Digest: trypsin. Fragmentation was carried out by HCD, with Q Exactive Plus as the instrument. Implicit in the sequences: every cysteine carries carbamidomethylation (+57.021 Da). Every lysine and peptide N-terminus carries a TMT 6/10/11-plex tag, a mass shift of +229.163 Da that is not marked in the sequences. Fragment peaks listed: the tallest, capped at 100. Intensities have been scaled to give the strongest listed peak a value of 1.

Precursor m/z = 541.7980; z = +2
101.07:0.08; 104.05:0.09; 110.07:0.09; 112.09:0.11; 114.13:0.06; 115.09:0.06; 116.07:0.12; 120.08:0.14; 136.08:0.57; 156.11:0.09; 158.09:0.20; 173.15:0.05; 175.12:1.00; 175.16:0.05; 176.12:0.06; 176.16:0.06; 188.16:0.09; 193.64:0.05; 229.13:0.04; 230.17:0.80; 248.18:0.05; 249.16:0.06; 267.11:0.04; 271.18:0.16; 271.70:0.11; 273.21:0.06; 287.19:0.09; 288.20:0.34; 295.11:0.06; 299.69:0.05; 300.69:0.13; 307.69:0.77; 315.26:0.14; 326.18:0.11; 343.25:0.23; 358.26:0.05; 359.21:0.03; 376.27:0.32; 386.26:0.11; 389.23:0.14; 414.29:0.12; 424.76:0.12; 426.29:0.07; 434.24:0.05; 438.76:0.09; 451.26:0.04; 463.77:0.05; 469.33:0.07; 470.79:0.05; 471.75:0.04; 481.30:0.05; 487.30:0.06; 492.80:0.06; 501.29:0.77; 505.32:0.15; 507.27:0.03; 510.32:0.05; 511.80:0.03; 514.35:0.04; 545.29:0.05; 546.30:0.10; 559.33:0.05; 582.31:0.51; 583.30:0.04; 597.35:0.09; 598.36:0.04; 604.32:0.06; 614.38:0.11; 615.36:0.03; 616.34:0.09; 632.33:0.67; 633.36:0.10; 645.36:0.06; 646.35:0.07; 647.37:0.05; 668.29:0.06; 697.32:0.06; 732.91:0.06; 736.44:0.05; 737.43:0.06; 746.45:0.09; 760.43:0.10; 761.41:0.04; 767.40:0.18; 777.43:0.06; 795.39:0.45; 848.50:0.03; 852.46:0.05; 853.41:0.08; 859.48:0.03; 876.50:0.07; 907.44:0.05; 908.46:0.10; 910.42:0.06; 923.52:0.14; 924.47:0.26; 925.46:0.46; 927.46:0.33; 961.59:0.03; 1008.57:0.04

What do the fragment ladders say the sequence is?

The neutral mass calculated from the precursor m/z 541.7980 and charge 2+ is 1081.581 Da.

y series, read from the C-terminus, starting from water plus a proton (19.018):
y1 175.12: +156.10 = R
y2 288.20: +113.08 = L/I
y3 451.26: +163.06 = Y
y4 582.31: +131.05 = M
y5 697.32: +115.01 = D
Between the last y ion and the whole peptide (MH+): 385.27 = a mass that would fit R, or G + V, after taking off the terminal +229.16

b ions: N-terminus first, starting mass one proton (1.007):
b1 287.19: +286.18 = G with the terminal +229.16
b2 386.26: +99.07 = V
b3 501.29: +115.03 = D
b4 632.33: +131.04 = M
b5 795.39: +163.06 = Y
b6 908.46: +113.07 = L/I
End of the b ladder to MH+ - H2O: 156.12 = R

This spectrum was matched to GVDMYLR, which has a computed mass of 1081.579 Da. These steps cannot tell L from I.

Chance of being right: 0.99
Fragment assignments:
m/z 175.12: y(1)
m/z 288.20: y(2)
m/z 451.26: y(3)
m/z 582.31: y(4)
m/z 697.32: y(5)
m/z 287.19: b(1)
m/z 386.26: b(2)
m/z 501.29: b(3)
m/z 632.33: b(4)
m/z 795.39: b(5)
m/z 908.46: b(6)
m/z 158.09: y(1)-NH3
m/z 271.18: y(2)-NH3
m/z 434.24: y(3)-NH3
m/z 358.26: a(2)
m/z 767.40: a(5)
m/z 104.05: M immonium
m/z 112.09: R-NH3 immonium
m/z 136.08: Y immonium
m/z 230.17: tag ion
m/z 176.12: y(1) isotope